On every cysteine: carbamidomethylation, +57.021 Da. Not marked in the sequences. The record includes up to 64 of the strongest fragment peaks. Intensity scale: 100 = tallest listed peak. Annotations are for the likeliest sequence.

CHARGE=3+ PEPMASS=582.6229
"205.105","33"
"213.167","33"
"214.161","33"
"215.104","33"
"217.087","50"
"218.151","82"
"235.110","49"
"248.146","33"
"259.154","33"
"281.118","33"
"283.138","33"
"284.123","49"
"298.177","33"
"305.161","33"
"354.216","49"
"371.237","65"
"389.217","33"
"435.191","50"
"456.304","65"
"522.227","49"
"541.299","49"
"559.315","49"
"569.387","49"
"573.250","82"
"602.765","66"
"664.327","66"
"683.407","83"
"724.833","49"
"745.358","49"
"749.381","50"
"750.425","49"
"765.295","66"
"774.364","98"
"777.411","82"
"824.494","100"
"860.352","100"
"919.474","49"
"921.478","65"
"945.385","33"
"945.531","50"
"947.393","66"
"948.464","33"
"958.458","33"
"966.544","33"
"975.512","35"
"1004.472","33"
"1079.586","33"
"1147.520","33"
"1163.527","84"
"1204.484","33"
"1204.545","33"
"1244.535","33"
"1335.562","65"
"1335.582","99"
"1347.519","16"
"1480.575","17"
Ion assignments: y4 (573.250), y7 +DTA (860.352), y8 +S (947.393), y10 +SI (1147.520), y11 +G (1204.545), y11^2+ (602.765), y12 +M (1335.562), y13^2+ +L (724.833), y14^2+ +V (774.364), y9-NH3^2+ (522.227)
Candidate peptides:
1) VVVLMGSISDTAHCEK (confidence 99%)
Mods: only the fixed ones | Molecular formula: C73H124N20O25S2 | Calculated monoisotopic mass: 1744.8488 Da | Precursor mass error: -1.1 ppm | Measured neutral mass: 1744.847 Da | Residues whose order the peaks leave open: S7-I8, D10-A12, H13-K16

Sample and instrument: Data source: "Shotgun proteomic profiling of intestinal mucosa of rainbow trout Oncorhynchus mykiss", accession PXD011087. Organism of origin: Oncorhynchus mykiss. Sample details: material: posterior intestinal mucosa; treatment: mock exposure (sterile tryptic soya broth); time: 3 days post exposure; extract: FASP tryptic digest. Digest: trypsin. Recorded on TripleTOF 5600.